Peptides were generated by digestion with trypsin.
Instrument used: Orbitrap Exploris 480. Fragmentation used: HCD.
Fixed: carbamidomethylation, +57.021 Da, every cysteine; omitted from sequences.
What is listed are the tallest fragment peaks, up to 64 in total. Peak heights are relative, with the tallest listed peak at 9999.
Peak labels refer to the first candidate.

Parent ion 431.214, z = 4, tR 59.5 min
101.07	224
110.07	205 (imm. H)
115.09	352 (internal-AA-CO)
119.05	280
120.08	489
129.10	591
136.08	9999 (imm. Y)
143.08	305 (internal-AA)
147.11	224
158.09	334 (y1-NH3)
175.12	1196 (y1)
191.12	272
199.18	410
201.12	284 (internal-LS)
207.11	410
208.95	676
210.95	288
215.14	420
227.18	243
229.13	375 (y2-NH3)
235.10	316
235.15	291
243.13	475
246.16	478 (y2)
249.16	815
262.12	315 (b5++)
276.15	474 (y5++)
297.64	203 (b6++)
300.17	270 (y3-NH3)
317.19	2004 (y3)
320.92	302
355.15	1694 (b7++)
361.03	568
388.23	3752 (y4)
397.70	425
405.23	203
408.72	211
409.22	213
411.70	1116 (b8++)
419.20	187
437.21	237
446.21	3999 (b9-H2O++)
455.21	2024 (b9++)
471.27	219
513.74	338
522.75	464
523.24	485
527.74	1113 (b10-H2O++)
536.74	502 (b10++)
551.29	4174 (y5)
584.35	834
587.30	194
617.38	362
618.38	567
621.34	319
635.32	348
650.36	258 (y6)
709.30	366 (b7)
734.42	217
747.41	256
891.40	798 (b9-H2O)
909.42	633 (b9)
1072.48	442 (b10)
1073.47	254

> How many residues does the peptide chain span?
Residues: 16.

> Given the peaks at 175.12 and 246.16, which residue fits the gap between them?
Taking the difference yields 71.04, in agreement with alanine (A), residue mass 71.04.

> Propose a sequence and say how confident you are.
RGDGHADLSYVYAAAR (prob. 99%)

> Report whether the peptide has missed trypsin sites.
Yes, 1: after R1.

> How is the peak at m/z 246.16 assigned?
The peak at m/z 246.16 comes from y2, that is, the last 2 residues (AR), charge 1+.

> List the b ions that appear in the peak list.
b5, b6, b7, b8, b9 and b10.

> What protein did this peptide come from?
UDP-glucose 6-dehydrogenase (rkpK, Q1MD23, Rhizobium johnstonii), residues 90 to 105 (not unique: other genes encoding it, 15).